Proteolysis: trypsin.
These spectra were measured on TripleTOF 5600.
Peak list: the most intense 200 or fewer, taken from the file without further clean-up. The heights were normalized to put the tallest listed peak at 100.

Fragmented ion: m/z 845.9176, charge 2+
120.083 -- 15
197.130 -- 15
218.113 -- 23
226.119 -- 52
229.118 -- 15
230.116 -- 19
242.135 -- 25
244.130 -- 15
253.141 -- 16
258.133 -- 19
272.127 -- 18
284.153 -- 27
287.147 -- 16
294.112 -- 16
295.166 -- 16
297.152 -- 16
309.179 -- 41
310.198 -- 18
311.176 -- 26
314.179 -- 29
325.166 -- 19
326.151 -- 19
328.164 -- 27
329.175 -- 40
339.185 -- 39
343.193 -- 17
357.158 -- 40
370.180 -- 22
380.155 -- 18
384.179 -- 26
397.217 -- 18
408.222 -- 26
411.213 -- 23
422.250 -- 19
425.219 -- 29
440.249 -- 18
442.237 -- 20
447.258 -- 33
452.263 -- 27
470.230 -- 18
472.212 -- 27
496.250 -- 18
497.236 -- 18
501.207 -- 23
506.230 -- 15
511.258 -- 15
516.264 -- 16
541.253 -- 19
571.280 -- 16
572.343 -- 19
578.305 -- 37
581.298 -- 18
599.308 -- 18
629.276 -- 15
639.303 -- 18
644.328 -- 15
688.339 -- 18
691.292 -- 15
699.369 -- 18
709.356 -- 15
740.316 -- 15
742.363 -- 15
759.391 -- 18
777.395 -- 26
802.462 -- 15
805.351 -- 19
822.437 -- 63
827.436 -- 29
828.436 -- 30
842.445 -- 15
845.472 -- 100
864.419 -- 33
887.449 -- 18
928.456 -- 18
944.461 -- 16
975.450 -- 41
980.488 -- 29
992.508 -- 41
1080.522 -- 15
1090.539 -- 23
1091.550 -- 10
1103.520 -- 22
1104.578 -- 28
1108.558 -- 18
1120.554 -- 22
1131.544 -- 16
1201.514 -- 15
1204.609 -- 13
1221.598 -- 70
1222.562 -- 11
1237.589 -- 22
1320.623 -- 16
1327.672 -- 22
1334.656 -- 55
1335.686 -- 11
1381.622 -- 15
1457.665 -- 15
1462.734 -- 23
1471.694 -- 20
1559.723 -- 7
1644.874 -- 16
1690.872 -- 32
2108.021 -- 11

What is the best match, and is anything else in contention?
MPQLTQQSAQMTQAK 0.99

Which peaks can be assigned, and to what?
357.158 b3+, 440.249 int(PQLT), 447.258 y4+, 571.280 b5+, 578.305 y5+, 688.339 y6-H2O+, 759.391 y7-H2O+, 777.395 y7+, 864.419 y8+, 975.450 y9-NH3+, 1103.520 y10-NH3+, 1120.554 y10+, 1221.598 y11+, 1334.656 y12+, 1462.734 y13+